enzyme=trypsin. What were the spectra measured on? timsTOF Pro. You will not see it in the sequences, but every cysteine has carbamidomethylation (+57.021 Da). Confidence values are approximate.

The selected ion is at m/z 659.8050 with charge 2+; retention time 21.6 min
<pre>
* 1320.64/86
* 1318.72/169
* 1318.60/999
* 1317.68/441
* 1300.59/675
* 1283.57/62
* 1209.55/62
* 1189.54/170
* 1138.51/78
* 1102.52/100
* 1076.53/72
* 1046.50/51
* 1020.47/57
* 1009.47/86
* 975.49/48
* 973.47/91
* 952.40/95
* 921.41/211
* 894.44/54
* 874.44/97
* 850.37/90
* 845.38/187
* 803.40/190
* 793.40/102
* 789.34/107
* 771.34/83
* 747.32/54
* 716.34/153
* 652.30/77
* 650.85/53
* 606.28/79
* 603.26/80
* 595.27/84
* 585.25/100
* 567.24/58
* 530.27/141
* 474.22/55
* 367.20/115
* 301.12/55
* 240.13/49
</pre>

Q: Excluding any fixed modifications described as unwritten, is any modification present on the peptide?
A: None to report.

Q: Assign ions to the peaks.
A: 367.20 (y3 +YGK), 530.27 (y4 +Y), 716.34 (y5 +W), 845.38 (y6 +E), 973.47 (y7 +K), 1102.52 (y8 +E), 1189.54 (y9 +S), 595.27 (y9++), 474.22 (b4), 603.26 (b5 +E), 789.34 (b6 +W), 952.40 (b7 +Y), 585.25 (b5-H2O), 771.34 (b6-H2O), 1318.60 (parent)

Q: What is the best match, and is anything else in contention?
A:
1) ESEKEWYYGK, near certain, 99%
Likely also present: NGEVAEDYNGPR, charge 2, m/z 660.80; its peaks: 301.12 (b3), 850.37 (y7), 921.41 (y8), 1020.47 (y9)